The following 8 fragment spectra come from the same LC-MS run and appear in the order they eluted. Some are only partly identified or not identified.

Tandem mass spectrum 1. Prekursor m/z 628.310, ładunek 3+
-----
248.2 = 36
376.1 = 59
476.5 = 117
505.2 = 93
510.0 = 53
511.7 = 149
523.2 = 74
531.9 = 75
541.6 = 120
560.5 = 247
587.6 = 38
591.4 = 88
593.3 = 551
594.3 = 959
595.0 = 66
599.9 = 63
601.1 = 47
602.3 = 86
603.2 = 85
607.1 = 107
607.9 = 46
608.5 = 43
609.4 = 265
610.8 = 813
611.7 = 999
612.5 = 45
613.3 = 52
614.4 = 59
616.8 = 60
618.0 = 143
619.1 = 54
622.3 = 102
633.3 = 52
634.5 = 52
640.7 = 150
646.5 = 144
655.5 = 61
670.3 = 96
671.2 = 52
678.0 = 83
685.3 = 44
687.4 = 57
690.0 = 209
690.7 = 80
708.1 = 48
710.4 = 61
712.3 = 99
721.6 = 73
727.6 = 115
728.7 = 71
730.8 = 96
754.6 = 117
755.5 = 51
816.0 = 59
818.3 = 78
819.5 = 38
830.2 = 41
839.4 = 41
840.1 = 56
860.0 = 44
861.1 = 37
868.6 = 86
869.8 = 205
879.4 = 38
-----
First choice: [+57.0215]-HSQAVEELADQLEQTK
Certainty: low
Other possibilities: HSQAVEE[+57.0215]LADQLEQTK (very low)
Ion assignments for the leading candidate:
y2 248.2
y3 376.1
y4 505.2
b8²⁺ 476.5
b9²⁺ 511.7
b11²⁺ 633.3
b12²⁺ 690.0
b13²⁺ 754.6
b10-H2O²⁺ 560.5
parent-H2O³⁺ 622.3

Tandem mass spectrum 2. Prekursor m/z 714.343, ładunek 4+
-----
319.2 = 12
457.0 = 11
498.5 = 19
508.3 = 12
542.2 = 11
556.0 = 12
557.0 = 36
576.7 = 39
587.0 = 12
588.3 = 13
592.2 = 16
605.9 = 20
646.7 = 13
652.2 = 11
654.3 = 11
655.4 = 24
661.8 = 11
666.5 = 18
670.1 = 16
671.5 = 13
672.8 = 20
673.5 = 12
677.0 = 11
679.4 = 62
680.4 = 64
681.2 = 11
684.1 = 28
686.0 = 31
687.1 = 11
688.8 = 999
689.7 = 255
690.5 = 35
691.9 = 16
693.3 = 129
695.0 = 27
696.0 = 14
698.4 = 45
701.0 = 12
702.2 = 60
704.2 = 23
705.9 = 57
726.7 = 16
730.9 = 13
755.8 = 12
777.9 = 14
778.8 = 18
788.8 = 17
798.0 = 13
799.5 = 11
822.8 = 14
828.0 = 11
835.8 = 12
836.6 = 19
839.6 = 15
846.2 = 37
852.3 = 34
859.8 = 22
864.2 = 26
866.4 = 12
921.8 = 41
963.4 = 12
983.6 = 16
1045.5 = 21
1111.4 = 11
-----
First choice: NWRDPDQTDGPGLGYLSSH[+57.0215]IANVER
Certainty: very low
Other possibilities: n/a
Ion assignments:
y12²⁺ 702.2
y16²⁺ 864.2
y17²⁺ 921.8
y23³⁺ 852.3
y12-NH3²⁺ or y12-H2O²⁺ 693.3

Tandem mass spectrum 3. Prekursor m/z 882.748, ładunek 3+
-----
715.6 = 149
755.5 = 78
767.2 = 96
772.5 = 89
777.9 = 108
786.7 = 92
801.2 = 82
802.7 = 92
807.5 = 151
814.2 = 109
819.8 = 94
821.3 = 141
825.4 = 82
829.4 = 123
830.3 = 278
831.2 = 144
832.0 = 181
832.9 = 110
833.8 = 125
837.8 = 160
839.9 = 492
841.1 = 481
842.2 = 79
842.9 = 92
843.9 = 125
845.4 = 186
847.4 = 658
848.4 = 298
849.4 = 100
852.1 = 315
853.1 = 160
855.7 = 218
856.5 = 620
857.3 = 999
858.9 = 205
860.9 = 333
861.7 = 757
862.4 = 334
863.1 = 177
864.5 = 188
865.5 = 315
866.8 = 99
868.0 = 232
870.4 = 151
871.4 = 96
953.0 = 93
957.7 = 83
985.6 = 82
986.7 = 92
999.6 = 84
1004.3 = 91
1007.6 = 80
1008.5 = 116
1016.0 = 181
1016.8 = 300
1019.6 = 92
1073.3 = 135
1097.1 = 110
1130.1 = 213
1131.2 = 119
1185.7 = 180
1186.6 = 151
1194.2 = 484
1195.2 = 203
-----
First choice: MQQNIQELEEQLEE[+57.0215]EESARQK
Certainty: very low
Other possibilities: MQQNIQELEE[+57.0215]QLEEEESARQK (very low); MQQNIQELEEQLE[+57.0215]EEESARQK (very low)
Ion assignments for the leading candidate:
y7 847.4
y18²⁺ 1130.1
y19²⁺ 1194.2
b8 985.6
b13²⁺ 807.5
y17²⁺ or b17²⁺ 1073.3
y7+i 848.4

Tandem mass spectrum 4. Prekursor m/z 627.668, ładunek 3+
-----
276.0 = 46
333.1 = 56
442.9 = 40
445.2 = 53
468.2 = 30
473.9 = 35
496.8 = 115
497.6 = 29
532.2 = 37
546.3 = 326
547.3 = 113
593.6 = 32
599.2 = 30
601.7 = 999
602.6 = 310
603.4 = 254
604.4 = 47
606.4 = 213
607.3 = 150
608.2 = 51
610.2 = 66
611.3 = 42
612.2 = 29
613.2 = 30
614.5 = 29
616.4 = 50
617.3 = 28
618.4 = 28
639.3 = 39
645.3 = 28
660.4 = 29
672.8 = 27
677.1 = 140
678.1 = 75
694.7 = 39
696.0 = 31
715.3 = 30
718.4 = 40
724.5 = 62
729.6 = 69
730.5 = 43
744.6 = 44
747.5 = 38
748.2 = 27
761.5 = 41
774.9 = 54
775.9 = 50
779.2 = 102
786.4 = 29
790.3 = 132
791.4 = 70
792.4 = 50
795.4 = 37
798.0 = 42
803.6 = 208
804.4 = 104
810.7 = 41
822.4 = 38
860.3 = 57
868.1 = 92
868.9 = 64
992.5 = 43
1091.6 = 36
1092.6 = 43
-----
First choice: [+57.0215]-VSHALAEGLGVIAC[+57.0215]IGEK
Certainty: low
Other possibilities: VSH[+57.0215]ALAEGLGVIAC[+57.0215]IGEK (very low)
Ion assignments for the leading candidate:
y2 276.0
y3 333.1
y5 606.4
y6 677.1
y7 790.3
y9²⁺ 473.9
y14²⁺ 715.3
b8 822.4
b9²⁺ 468.2
b10 992.5
b10²⁺ 496.8
b11 1091.6
b11²⁺ 546.3
b14²⁺ 718.4
b15²⁺ 774.9
b16²⁺ 803.6
b17²⁺ 868.1
y6+i 678.1
y7+i 791.4

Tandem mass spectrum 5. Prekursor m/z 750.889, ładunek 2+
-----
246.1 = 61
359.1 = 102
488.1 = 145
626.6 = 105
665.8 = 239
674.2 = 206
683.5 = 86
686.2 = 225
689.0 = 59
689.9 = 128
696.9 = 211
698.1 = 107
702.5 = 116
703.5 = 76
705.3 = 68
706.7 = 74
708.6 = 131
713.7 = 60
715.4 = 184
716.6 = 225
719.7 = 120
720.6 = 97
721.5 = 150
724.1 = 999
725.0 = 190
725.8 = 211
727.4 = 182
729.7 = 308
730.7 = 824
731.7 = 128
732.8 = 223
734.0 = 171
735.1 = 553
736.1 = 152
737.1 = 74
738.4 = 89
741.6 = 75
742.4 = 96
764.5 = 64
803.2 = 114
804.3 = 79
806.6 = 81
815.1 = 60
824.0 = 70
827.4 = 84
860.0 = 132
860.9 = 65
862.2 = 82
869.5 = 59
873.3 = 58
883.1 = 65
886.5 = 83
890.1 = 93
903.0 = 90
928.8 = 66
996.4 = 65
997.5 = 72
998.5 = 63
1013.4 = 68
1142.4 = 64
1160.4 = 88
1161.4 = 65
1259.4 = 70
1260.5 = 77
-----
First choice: [+57.0215]-ALVDELEWEIAR
Certainty: very low
Other possibilities: n/a
Ion assignments:
y2 246.1
y3 359.1
y4 488.1
y5 674.2
y6 803.2
y9 1160.4
y10 1259.4
b7 827.4
b8 1013.4
y9+i 1161.4

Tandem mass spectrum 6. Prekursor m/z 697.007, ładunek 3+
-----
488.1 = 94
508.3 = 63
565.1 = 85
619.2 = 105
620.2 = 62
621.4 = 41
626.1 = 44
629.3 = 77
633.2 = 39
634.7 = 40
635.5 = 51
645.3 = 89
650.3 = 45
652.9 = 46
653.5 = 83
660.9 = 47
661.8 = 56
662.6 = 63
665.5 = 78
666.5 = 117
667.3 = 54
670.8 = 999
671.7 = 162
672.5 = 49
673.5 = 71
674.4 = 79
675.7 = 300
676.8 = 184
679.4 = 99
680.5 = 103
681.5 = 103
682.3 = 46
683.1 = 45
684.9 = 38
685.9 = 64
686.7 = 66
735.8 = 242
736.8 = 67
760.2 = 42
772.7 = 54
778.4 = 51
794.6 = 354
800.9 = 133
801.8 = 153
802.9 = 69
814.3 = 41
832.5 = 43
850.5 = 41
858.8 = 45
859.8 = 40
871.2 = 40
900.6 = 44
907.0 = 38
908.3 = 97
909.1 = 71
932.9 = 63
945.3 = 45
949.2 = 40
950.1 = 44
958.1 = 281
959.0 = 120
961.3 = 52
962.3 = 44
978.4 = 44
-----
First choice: [+57.0215]-GHYTEGAELIENVMDVVR
Certainty: low
Other possibilities: GH[+57.0215]YTEGAELIENVMDVVR (very low)
Ion assignments for the leading candidate:
y4 488.1
y5 619.2
y7 832.5
y8 961.3
b5 645.3
b10²⁺ 565.1
b13²⁺ 735.8
b14²⁺ 801.8
b16²⁺ 908.3
b17²⁺ 958.1

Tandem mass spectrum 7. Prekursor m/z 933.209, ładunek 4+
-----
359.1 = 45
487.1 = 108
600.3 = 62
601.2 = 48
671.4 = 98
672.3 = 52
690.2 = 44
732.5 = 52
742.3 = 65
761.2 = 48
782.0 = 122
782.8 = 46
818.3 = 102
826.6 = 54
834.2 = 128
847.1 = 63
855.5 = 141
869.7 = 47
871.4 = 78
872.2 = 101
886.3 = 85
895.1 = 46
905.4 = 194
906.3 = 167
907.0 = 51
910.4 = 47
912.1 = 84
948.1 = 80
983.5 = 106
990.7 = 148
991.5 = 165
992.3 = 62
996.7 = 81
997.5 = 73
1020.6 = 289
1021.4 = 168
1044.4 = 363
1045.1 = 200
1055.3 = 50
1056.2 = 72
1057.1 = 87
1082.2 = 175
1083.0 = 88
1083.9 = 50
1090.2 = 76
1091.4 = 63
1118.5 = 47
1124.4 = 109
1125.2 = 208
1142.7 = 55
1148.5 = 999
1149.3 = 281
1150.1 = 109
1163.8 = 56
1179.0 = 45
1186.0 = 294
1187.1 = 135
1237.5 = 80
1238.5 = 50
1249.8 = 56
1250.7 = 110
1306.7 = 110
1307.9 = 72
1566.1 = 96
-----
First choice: unknown

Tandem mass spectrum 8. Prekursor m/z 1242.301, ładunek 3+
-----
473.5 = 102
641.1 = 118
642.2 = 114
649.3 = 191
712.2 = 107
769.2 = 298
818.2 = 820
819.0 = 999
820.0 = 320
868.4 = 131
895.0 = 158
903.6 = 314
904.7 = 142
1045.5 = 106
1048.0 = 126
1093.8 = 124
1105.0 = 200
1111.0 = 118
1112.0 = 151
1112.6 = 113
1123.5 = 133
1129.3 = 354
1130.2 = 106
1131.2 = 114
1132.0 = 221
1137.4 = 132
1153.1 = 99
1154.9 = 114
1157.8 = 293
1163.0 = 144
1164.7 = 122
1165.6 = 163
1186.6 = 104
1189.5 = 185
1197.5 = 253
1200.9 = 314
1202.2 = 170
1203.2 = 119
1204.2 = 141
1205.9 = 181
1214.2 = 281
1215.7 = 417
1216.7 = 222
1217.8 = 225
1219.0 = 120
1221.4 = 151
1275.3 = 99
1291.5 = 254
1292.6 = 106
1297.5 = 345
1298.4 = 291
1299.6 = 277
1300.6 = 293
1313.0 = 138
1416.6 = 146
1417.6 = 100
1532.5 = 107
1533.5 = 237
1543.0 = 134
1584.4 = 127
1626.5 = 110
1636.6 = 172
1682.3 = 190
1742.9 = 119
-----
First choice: SQNLDPFADLSDLSSSLQGLPAGLPAGGFVGAPAPTQK with an M+1 precursor
Certainty: moderate
Other possibilities: SQN[+0.9840]LDPFADLSDLSSSLQGLPAGLPAGGFVGAPAPTQK (very low); SQNLDPFADLSDLSSSLQ[+0.9840]GLPAGLPAGGFVGAPAPTQK (very low); SQ[+0.9840]NLDPFADLSDLSSSLQGLPAGLPAGGFVGAPAPTQK (very low)
Ion assignments for the leading candidate:
y6 641.1
y7 712.2
y8 769.2
y9 868.4
y13 1200.9
y14 1297.5
y14²⁺ 649.3
y18²⁺ 818.2
y20²⁺ 903.6
y24²⁺ 1111.0
y25²⁺ 1154.9
b13 1416.6
b21²⁺ 1093.8
b23²⁺ 1157.8
b24²⁺ 1214.2
b34²⁺ 1626.5
y12 or b22²⁺ 1129.3
y14+i 1298.4
b13+i 1417.6

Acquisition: The enzyme used for digestion was trypsin. Fragmentation: CID. The fragment scans are low resolution (about ±0.5 m/z).